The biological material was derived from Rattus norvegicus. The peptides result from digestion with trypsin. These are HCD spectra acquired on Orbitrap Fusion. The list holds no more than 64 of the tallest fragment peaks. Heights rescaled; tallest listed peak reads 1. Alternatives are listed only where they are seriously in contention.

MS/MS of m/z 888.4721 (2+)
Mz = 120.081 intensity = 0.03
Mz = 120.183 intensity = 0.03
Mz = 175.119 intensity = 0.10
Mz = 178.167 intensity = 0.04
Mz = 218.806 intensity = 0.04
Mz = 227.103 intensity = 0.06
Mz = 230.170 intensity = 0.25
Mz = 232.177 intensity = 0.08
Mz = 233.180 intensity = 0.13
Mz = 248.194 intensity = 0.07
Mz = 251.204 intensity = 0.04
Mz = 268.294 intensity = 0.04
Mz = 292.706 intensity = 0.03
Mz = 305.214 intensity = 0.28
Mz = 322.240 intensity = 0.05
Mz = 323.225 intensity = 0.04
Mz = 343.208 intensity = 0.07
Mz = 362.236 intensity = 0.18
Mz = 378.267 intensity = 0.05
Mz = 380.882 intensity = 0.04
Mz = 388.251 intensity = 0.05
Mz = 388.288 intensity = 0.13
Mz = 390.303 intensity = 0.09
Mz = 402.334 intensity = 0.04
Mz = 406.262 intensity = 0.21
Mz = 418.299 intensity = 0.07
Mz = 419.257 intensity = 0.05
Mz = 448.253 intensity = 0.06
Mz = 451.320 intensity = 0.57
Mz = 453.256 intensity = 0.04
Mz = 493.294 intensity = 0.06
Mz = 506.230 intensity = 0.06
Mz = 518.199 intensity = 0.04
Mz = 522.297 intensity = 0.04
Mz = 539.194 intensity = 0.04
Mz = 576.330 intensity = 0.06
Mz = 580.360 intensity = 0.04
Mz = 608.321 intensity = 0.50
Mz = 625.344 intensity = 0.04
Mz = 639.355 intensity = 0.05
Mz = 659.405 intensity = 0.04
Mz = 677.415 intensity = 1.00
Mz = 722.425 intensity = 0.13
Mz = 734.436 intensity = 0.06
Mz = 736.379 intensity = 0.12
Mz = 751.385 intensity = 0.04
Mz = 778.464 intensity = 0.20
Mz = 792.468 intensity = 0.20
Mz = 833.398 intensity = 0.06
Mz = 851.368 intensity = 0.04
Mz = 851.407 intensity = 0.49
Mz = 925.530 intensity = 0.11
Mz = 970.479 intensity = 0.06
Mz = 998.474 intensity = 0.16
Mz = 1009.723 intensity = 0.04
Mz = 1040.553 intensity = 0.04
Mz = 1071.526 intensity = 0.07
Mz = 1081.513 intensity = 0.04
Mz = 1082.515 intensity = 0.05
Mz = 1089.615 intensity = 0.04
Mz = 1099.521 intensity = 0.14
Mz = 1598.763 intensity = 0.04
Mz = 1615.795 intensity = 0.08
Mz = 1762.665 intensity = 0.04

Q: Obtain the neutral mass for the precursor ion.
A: The calculation (m/z − 1.00728) × 2 returns 1774.930 Da.

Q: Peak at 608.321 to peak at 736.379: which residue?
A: With a residue mass of 128.059, glutamine (Q) matches the gap of 128.058.

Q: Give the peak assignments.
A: 677.415 (y3) | 451.320 (y1) | 608.321 (b3) | 851.407 (b5) | 305.214 (cleaved tag) | 406.262 (b1) | 778.464 (y4) | 998.474 (b6) | 1099.521 (b7) | 736.379 (b4) | 925.530 (y5) | 1071.526 (a7) | 970.479 (a6) | 493.294 (b2) | 833.398 (b5-18) | 227.103 (internal-PE) | 1082.515 (b7-18 M+1) | 378.267 (a1) | 659.405 (y3-18) | 580.360 (y2) | 1081.513 (b7-18) | 1040.553 (y6) | 120.081 (imm. F)

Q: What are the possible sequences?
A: {"[TMTpro]-TSDQDFTPEK[TMTpro]": "almost certain"}

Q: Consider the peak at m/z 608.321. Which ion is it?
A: The ion at m/z 608.321 is b3, corresponding to the first 3 residues (TSD), charge 1+.

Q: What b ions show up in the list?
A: b1, b2, b3, b4, b5, b6 and b7.

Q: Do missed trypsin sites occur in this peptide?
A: No site was missed.